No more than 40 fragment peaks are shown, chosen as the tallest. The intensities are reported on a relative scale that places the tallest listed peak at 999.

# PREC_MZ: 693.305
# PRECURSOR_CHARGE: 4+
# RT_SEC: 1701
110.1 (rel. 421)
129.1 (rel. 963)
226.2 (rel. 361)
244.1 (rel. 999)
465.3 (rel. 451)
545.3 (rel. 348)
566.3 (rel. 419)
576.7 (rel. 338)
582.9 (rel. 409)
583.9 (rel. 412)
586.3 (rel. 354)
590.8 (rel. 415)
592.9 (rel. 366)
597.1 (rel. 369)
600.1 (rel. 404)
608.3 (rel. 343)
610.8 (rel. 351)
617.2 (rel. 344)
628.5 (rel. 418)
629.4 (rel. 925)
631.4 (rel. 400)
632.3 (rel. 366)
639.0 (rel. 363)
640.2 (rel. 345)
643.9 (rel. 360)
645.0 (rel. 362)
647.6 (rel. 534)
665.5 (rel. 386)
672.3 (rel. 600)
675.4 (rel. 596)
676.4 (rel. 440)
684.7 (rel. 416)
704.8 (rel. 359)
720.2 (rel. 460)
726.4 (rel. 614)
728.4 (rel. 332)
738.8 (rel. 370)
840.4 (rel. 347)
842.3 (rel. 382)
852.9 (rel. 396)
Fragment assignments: [(465.3, "y5"), (566.3, "y6"), (726.4, "y7"), (840.4, "y8"), (244.1, "b2"), (545.3, "b5"), (590.8, "b11++"), (647.6, "b12++"), (704.8, "b13++")]
Best candidate: DKTEASAKDSFIDSSSSSSNC[Carbamidomethyl]TSGSSK
Match probability: 0.90
Modifications: carbamidomethylation on C21
Monoisotopic mass: 2769.1883 Da
Share of listed intensity explained: 25%
Backbone bonds with an ion: 9 of 26

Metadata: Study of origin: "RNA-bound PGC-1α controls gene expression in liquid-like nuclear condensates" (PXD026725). Species: Mus musculus. Cleavage enzyme: trypsin. Fragment masses are of low resolution, good to about 0.5 m/z.